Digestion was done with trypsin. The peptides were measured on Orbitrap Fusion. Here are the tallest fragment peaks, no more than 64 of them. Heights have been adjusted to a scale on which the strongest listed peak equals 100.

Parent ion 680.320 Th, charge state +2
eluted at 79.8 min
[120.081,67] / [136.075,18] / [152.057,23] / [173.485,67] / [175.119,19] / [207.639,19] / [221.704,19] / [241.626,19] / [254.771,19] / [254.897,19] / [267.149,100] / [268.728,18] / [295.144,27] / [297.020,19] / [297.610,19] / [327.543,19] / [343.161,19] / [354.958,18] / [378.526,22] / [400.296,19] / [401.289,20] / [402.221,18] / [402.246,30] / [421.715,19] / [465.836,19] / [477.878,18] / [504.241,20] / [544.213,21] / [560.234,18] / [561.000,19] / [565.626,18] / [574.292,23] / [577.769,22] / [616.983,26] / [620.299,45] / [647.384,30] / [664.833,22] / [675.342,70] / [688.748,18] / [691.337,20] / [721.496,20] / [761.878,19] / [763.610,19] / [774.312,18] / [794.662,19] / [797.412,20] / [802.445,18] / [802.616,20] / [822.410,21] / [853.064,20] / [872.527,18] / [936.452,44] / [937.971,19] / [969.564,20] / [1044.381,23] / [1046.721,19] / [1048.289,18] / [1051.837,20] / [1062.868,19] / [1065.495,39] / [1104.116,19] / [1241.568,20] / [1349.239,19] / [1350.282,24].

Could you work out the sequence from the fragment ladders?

Given a precursor m/z of 680.320 and a charge of 2+, the neutral mass equals 1358.625 Da.

y ions in order from the C-terminus, measured from water plus a proton (19.018):
y1 175.119: +156.101 = R
y3 402.246: +227.127 = possibly A + R, or L/I + N, or Q + V (order not shown)
y5 574.292: +172.046 = possibly D + G (order not shown)
y6 675.342: +101.050 = T
y7 822.410: +147.068 = F
y8 936.452: +114.042 = N
y9 1065.495: +129.043 = E
Gap from the last y ion to MH+: 294.14 = perhaps F + F

Sequence with mass gaps: <gap 294.14>ENFT<gap 172.046><gap 227.127>R.

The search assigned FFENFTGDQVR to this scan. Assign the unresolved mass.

294.14 Da is FF, whose residues add up to 294.137.
172.046 Da is GD, whose residues add up to 172.048.
227.127 Da is QV, whose residues add up to 227.127.
Total: 1358.626 Da calculated, 1358.625 Da from the precursor.

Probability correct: 0.99
Fragment assignments:
267.149 a2
675.342 y6
120.081 imm(F)
936.452 y8
1065.495 y9
402.246 y3
295.144 b2
574.292 y5
822.410 y7
343.161 int. DQV
175.119 y1